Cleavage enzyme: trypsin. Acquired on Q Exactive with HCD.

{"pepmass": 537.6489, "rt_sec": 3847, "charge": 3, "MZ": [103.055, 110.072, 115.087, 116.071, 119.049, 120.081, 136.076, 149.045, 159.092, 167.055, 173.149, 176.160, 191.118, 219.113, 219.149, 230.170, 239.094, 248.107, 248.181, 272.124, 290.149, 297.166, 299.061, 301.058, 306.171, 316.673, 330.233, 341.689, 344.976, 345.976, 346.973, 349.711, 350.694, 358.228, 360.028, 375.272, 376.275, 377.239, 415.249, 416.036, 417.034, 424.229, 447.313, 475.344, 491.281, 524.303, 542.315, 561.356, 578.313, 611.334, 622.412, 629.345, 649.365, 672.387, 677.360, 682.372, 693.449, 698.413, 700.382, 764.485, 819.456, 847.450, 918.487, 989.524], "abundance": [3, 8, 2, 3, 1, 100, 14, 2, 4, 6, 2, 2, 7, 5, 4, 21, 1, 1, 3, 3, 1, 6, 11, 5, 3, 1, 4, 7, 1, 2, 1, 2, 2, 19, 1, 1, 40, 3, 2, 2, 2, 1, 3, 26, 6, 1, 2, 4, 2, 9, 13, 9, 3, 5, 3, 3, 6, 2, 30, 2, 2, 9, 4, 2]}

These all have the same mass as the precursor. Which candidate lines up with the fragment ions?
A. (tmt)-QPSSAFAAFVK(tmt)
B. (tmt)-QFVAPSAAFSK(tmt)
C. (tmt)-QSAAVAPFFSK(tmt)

Option A, (tmt)-QPSSAFAAFVK(tmt).

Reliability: confident, 99%
Annotation:
| m/z | ion |
|---|---|
| 120.081 | imm F |
| 191.118 | int AF-CO |
| 219.113 | int AF |
| 230.170 | intact tag |
| 272.124 | int PSS |
| 290.149 | int AFA |
| 330.233 | a1 |
| 358.228 | b1 |
| 376.275 | y1 |
| 475.344 | y2 |
| 524.303 | b3-H2O |
| 542.315 | b3 |
| 611.334 | b4-H2O |
| 622.412 | y3 |
| 629.345 | b4 |
| 672.387 | a5 |
| 682.372 | b5-H2O |
| 693.449 | y4 |
| 700.382 | b5 |
| 764.485 | y5 |
| 819.456 | a6 |
| 847.450 | b6 |
| 918.487 | b7 |
| 989.524 | b8 |